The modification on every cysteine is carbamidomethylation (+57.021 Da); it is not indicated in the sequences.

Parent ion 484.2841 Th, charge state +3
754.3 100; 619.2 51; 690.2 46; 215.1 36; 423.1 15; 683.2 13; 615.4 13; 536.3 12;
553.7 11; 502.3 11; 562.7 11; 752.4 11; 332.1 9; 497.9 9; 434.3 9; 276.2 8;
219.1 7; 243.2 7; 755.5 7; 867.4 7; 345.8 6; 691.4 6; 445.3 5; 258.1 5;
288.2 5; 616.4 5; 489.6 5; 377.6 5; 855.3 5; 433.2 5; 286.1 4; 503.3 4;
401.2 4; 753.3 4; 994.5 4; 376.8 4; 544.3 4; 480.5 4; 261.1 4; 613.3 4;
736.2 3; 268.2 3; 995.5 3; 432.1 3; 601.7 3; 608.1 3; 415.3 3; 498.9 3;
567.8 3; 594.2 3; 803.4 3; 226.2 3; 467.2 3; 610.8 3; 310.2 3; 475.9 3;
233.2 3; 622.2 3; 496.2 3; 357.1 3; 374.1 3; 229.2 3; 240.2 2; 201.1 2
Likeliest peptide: TILENQHLTILR
How sure: 99%
Formula: C64H111N19O19
Calculated monoisotopic mass: 1449.8304 Da
Bonds covered: 8 of 11
Peak assignments:
754.3 100 = ?; 619.2 51 = y10++; 690.2 46 = ?; 215.1 36 = b2; 423.1 15 = ?; 683.2 13 = ?; 615.4 13 = y5; 536.3 12 = ?;
553.7 11 = y9-NH3++ or y9-H2O++; 502.3 11 = y4; 562.7 11 = y9++; 752.4 11 = y6; 332.1 9 = y8+++; 497.9 9 = y8++; 434.3 9 = ?; 276.2 8 = ?;
219.1 7 = ?; 243.2 7 = ?; 755.5 7 = ?; 867.4 7 = ?; 345.8 6 = ?; 691.4 6 = ?; 445.3 5 = ?; 258.1 5 = ?;
288.2 5 = y2; 616.4 5 = y5 iso1; 489.6 5 = ?; 377.6 5 = ?; 855.3 5 = ?; 433.2 5 = ?; 286.1 4 = ?; 503.3 4 = y4 iso1;
401.2 4 = y3; 753.3 4 = y6 iso1; 994.5 4 = y8; 376.8 4 = y6++; 544.3 4 = ?; 480.5 4 = ?; 261.1 4 = ?; 613.3 4 = ?;
736.2 3 = ?; 268.2 3 = ?; 995.5 3 = ?; 432.1 3 = ?; 601.7 3 = ?; 608.1 3 = ?; 415.3 3 = ?; 498.9 3 = ?;
567.8 3 = ?; 594.2 3 = ?; 803.4 3 = ?; 226.2 3 = ?; 467.2 3 = ?; 610.8 3 = ?; 310.2 3 = ?; 475.9 3 = ?;
233.2 3 = ?; 622.2 3 = ?; 496.2 3 = ?; 357.1 3 = ?; 374.1 3 = ?; 229.2 3 = ?; 240.2 2 = ?; 201.1 2 = ?

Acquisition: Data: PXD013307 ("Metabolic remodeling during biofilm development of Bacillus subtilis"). The sample analysed here came from Bacillus subtilis subsp. subtilis NCIB 3610 = ATCC 6051 = DSM 10. For digestion, trypsin was used. Method used for fragmentation: HCD. Low-resolution MS/MS; allow 0.5 m/z on fragment masses.